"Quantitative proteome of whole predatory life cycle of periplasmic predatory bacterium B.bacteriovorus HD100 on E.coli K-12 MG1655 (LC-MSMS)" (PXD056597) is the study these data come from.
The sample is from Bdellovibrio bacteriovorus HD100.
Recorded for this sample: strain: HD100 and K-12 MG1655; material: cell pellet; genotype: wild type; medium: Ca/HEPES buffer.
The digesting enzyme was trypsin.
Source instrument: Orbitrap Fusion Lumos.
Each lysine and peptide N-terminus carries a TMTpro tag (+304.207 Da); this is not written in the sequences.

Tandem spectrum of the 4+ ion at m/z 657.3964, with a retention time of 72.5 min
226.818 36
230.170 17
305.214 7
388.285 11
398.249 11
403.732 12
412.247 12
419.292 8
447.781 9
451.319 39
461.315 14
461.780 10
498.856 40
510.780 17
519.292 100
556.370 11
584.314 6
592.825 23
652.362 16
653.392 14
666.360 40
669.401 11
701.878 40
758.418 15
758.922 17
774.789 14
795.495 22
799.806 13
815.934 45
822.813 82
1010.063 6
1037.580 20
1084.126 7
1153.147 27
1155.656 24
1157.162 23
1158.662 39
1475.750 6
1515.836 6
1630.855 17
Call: RPQHVDFFALDLKK
Posterior probability: 0.99
Close rivals: n/a
Modifications: only the fixed ones
Calculated mass: 2625.5577 Da
Share of listed intensity explained: 59%
Cleavages seen: 10 of 13
Species: Bdellovibrio bacteriovorus
Precursor neutral mass: 2625.556 Da
Labelled peaks:
* 305.21 = intact tag
* 403.73 = b4-17^2+
* 412.25 = b4^2+
* 451.32 = y1
* 461.32 = b1
* 461.78 = b5^2+
* 498.86 = y3^2+
* 510.78 = b6-17^2+
* 519.29 = b6^2+
* 556.37 = y4^2+
* 584.31 = b7-17^2+
* 592.83 = b7^2+
* 666.36 = b8^2+
* 669.40 = b3-17
* 701.88 = b9^2+
* 758.42 = b10^2+
* 758.92 = b10^2+ isotope
* 795.50 = y8^2+
* 815.93 = b11^2+
* 1037.58 = b6
* 1515.84 = b10
* 1630.86 = b11